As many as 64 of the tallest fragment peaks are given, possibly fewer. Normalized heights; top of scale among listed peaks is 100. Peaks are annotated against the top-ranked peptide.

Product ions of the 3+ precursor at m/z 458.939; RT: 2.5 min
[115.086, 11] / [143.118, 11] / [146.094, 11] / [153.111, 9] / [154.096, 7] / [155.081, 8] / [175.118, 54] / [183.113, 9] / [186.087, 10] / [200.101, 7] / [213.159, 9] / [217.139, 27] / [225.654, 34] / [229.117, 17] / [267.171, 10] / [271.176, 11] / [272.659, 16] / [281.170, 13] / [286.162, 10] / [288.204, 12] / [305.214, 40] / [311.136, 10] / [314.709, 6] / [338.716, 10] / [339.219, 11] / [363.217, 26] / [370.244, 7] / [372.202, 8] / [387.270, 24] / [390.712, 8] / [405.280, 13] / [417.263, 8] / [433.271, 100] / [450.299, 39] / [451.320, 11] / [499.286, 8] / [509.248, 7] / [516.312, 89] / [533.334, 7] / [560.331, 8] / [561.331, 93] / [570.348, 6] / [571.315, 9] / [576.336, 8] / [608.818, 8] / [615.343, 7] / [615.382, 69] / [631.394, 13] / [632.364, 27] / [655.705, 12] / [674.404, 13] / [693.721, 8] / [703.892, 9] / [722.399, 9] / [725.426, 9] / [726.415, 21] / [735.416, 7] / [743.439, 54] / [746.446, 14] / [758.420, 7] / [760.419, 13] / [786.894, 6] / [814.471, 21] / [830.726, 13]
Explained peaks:
- 433.271: b1
- 561.331: b2
- 516.312: y4
- 615.382: y5
- 743.439: y6
- 175.118: y1
- 305.214: intact tag
- 632.364: b3
- 363.217: y6-H2O^2+
- 387.270: y3
- 726.415: y6-NH3
- 814.471: y7
- 229.117: internal-VE
- 405.280: a1
- 760.419: b4
- 288.204: y2
- 271.176: y2-NH3
- 213.159: internal-VI
- 725.426: y6-H2O
- 499.286: y4-NH3
- 370.244: y3-NH3
- 533.334: a2
- 615.343: b3-NH3
- 200.101: internal-QA
Putative peptide: (+304.21)-QQAQVEVIR (99%)
Cleavages seen: 8 of 8
Protein match: Intermembrane lipid transfer protein VPS13C (VPS13C, Q709C8)
Position in protein: 446-454
Protein's organism: Homo sapiens
Precursor neutral mass: 1373.795 Da
Order not shown by the fragments: none

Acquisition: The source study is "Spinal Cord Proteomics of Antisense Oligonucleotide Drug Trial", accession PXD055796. The sample was obtained from Homo sapiens. Proteins were digested with trypsin. Instrument = Orbitrap Astral; fragmentation = HCD.